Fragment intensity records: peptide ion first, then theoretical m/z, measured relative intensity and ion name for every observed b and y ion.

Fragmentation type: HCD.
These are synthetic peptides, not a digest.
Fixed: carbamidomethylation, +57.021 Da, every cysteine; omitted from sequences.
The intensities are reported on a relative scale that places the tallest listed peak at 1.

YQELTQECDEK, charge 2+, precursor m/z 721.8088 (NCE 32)
(292.129, 1.00) [b_2]
(1151.489, 0.99) [y_9]
(909.362, 0.79) [y_7]
(1022.446, 0.53) [y_8]
(421.172, 0.50) [b_3]
(551.213, 0.34) [y_4]
(680.256, 0.33) [y_5]
(808.314, 0.25) [y_6]
(276.155, 0.15) [y_2]
(391.182, 0.10) [y_3]
(147.113, 0.07) [y_1]
(534.256, 0.04) [b_4]
(1279.547, 0.03) [y_10]
(635.304, 0.02) [b_5]
(640.277, 0.02) [y_10^2]
(511.727, 0.02) [y_8^2]
(1167.462, 0.01) [b_9]
(404.661, 0.01) [y_6^2]

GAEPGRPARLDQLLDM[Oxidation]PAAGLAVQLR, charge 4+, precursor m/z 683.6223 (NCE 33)
(868.941, 1.00) [b_16^2]
(795.423, 0.74) [b_15^2]
(827.510, 0.64) [y_8]
(756.473, 0.50) [y_7]
(586.367, 0.32) [y_5]
(515.330, 0.18) [y_4]
(737.910, 0.16) [b_14^2]
(1017.015, 0.15) [b_20^2]
(681.368, 0.13) [b_13^2]
(579.630, 0.09) [b_16^3]
(416.262, 0.08) [y_3]
(498.303, 0.08) [y_10^2]
(995.600, 0.08) [y_10]
(699.451, 0.08) [y_6]
(175.119, 0.06) [y_1]
(624.826, 0.06) [b_12^2]
(898.547, 0.05) [y_9]
(129.066, 0.05) [b_2]
(560.797, 0.05) [b_11^2]
(952.986, 0.04) [b_18^2]
(530.618, 0.04) [b_15^3]
(288.203, 0.04) [y_2]
(258.108, 0.03) [b_3]
(988.505, 0.03) [b_19^2]
(920.503, 0.02) [y_17^2]
(659.339, 0.02) [b_19^3]
(815.429, 0.02) [b_24^3]
(492.276, 0.02) [b_14^3]
(611.981, 0.01) [b_17^3]
(350.229, 0.01) [y_6^2]

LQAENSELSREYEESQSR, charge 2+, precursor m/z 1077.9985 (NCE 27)
(857.387, 1.00) [y_14^2]
(477.242, 0.60) [y_4]
(1678.755, 0.40) [b_14]
(606.284, 0.40) [y_5]
(692.329, 0.36) [y_11^2]
(898.390, 0.25) [y_7]
(1549.713, 0.25) [b_13]
(175.119, 0.24) [y_1]
(242.150, 0.22) [b_2]
(1027.433, 0.17) [y_8]
(957.427, 0.17) [y_16^2]
(1257.607, 0.17) [b_11]
(1128.564, 0.14) [b_10]
(800.366, 0.12) [y_13^2]
(262.151, 0.11) [y_2]
(735.327, 0.09) [y_6]
(390.210, 0.09) [y_3]
(756.850, 0.07) [y_12^2]
(1383.650, 0.07) [y_11]
(635.787, 0.07) [y_10^2]
(1420.670, 0.06) [b_12]
(1893.846, 0.06) [b_16]
(313.187, 0.06) [b_3]
(883.397, 0.06) [b_15^2]
(775.360, 0.05) [b_13^2]

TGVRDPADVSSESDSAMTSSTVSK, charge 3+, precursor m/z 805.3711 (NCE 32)
(812.390, 1.00) [b_8]
(911.450, 0.77) [y_9]
(911.458, 0.77) [b_9]
(998.482, 0.48) [y_10]
(998.490, 0.48) [b_10]
(840.413, 0.46) [y_8]
(709.373, 0.44) [y_7]
(406.698, 0.33) [b_8^2]
(234.145, 0.27) [y_2]
(529.273, 0.26) [b_5]
(608.325, 0.26) [y_6]
(1200.541, 0.24) [y_12]
(456.229, 0.19) [y_9^2]
(456.233, 0.19) [b_9^2]
(1113.509, 0.18) [y_11]
(697.363, 0.15) [b_7]
(521.293, 0.14) [y_5]
(1085.522, 0.13) [b_11]
(1214.565, 0.12) [b_12]
(147.113, 0.10) [y_1]
(499.745, 0.10) [y_10^2]
(499.749, 0.10) [b_10^2]
(333.213, 0.10) [y_3]
(434.261, 0.08) [y_4]
(1416.616, 0.07) [y_14]
(1416.624, 0.07) [b_14]
(1329.584, 0.06) [y_13]
(159.076, 0.05) [b_2]
(708.812, 0.04) [y_14^2]
(708.815, 0.04) [b_14^2]
(1503.648, 0.03) [y_15]
(1503.656, 0.03) [b_15]
(651.302, 0.03) [b_13^2]
(607.786, 0.03) [b_12^2]
(626.326, 0.03) [b_6]
(943.420, 0.03) [y_19^2]
(349.185, 0.03) [b_7^2]
(258.145, 0.02) [b_3]
(665.296, 0.02) [y_13^2]

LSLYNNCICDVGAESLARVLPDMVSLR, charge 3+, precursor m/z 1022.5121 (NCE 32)
(1044.532, 1.00) [y_19^2]
(857.469, 0.68) [y_16^2]
(1101.074, 0.54) [y_20^2]
(907.004, 0.46) [y_17^2]
(1295.133, 0.44) [y_23^2]
(1238.111, 0.42) [y_22^2]
(605.344, 0.40) [y_5]
(1181.090, 0.39) [y_21^2]
(964.517, 0.28) [y_18^2]
(201.123, 0.23) [b_2]
(1376.664, 0.20) [y_24^2]
(728.919, 0.17) [y_13^2]
(817.424, 0.16) [y_7]
(314.207, 0.16) [b_3]
(175.119, 0.14) [y_1]
(793.440, 0.09) [y_14^2]
(1296.616, 0.09) [b_23^2]
(828.959, 0.08) [y_15^2]
(705.357, 0.06) [b_6]
(930.508, 0.06) [y_8]
(591.314, 0.05) [b_5]
(865.387, 0.05) [b_7]
(477.271, 0.04) [b_4]
(685.403, 0.03) [y_12^2]
(1029.576, 0.03) [y_9]
(628.861, 0.03) [y_11^2]
(375.235, 0.03) [y_3]
(1173.583, 0.03) [b_21^2]
(1433.206, 0.02) [y_25^2]
(593.342, 0.02) [y_10^2]
(288.203, 0.02) [y_2]
(474.303, 0.02) [y_4]
(1476.722, 0.02) [y_26^2]
(720.371, 0.01) [y_6]
(1231.096, 0.01) [b_22^2]